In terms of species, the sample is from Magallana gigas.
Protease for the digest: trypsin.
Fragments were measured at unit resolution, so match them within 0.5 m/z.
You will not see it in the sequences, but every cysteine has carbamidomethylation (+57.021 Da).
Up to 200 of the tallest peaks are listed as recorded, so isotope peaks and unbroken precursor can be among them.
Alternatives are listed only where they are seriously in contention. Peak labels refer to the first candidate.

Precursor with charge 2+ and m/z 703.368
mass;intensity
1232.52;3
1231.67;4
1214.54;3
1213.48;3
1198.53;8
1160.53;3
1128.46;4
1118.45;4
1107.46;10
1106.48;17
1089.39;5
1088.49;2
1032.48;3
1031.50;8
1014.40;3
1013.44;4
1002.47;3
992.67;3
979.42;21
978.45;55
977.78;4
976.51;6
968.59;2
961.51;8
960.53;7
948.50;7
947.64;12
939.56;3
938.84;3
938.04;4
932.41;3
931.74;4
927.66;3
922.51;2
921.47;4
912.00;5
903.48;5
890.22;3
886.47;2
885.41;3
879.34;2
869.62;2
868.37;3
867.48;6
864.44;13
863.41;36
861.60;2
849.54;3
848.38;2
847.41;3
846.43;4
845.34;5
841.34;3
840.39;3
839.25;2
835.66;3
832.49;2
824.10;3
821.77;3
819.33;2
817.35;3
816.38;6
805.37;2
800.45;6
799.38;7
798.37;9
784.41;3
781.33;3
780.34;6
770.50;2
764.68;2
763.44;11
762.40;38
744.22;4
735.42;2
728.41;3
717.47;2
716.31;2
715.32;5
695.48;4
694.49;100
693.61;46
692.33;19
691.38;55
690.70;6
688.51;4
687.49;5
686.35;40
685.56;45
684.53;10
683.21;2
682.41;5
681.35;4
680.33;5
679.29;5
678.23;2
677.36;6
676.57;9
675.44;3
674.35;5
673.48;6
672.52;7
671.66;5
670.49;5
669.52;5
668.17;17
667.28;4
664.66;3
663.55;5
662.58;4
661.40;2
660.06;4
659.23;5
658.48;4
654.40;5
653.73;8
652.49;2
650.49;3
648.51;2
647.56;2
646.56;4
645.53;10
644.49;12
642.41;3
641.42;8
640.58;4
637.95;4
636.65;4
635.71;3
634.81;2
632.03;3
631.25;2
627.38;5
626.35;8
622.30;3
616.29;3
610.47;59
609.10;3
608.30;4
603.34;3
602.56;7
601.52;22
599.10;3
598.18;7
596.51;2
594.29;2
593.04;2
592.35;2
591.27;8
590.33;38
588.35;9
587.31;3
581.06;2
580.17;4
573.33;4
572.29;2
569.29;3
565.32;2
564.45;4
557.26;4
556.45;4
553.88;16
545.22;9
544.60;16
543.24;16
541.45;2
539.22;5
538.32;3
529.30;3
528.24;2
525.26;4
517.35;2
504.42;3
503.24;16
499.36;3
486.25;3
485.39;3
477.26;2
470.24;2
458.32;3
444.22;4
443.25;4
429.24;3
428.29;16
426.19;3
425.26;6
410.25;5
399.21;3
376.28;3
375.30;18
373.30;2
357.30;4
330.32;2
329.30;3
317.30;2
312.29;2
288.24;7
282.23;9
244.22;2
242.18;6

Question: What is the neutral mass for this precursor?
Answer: Neutral mass: 1404.721 Da; formula: (m/z − 1.00728) × 2.

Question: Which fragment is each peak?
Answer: 694.49 = precursor-H2O(2+), 610.47 = y11(2+), 691.38 = y6, 978.45 = y9, 762.40 = y7, 590.33 = y5, 863.41 = y8, 601.52 = y11-H2O(2+), 979.42 = y9+i, 692.33 = y6+i, 375.30 = y3, 1106.48 = y10, 428.29 = b4, 503.24 = y4, 553.88 = y10(2+), 543.24 = b5, 864.44 = y8+i, 763.44 = y7+i, 1107.46 = y10+i, 798.37 = b8-H2O, 282.23 = b3-H2O, 961.51 = y9-NH3, 591.27 = y5+i, 1031.50 = b10, 288.24 = y2, 816.38 = b8, 903.48 = b9, 715.32 = b7, 410.25 = b4-H2O, 1013.44 = b10-H2O, 525.26 = b5-H2O, 1231.67 = b12, 885.41 = b9-H2O, 376.28 = y3+i, 1032.48 = b10+i, 1214.54 = b12-NH3, 817.35 = b8+i, 1232.52 = b12+i, 429.24 = b4+i, 504.42 = y4+i, 716.31 = b7+i

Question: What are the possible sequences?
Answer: VSLQDTATSQSLR
Match confidence: 99%

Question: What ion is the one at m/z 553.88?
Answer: Peak at m/z 553.88, assigned y10(2+): the last 10 residues (QDTATSQSLR), charge 2+.

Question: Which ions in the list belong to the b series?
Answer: b4, b5, b7, b8, b9, b10 and b12.